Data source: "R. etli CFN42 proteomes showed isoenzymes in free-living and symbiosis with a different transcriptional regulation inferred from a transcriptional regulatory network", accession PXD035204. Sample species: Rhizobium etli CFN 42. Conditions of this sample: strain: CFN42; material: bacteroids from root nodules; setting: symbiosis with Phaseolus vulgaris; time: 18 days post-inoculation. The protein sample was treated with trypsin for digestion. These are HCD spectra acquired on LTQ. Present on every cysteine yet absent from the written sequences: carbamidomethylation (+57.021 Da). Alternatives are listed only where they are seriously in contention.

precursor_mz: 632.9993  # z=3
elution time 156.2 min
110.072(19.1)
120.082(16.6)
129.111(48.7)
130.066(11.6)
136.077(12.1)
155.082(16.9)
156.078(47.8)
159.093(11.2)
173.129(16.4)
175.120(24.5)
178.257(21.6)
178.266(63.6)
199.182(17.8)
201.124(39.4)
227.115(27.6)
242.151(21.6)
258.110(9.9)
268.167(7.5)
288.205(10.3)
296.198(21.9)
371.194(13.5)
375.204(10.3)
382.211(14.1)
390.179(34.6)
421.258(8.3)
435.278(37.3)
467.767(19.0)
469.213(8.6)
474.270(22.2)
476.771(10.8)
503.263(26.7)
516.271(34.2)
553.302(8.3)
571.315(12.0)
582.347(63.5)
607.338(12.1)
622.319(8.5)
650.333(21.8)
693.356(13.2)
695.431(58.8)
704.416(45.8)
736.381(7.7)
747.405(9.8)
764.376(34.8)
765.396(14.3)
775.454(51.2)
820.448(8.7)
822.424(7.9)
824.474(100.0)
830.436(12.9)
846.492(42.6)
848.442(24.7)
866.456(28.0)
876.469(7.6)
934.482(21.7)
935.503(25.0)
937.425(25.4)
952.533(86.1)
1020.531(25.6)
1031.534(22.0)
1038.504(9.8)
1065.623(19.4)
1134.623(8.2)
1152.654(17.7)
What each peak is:
| m/z | ion |
|---|---|
| 110.072 | imm. H |
| 120.082 | imm. F |
| 136.077 | imm. Y |
| 156.078 | y1 |
| 159.093 | imm. W |
| 199.182 | a2 |
| 227.115 | y2 |
| 268.167 | int PGL |
| 375.204 | int LNF |
| 382.211 | int PGLN |
| 390.179 | y3 |
| 421.258 | b4 |
| 503.263 | y4 |
| 516.271 | y9²⁺ |
| 607.338 | b5 |
| 650.333 | y5 |
| 764.376 | y6 |
| 848.442 | b8-H2O |
| 866.456 | b8 |
| 934.482 | y8 |
| 1020.531 | b10 |
| 1031.534 | y9 |
Ranking:
1. LLGHWGTTPGLNFLYAH | 50%
2. LLGHWGTTPGLNFIYAH | 50%
The sequence fits with Ile and with Leu.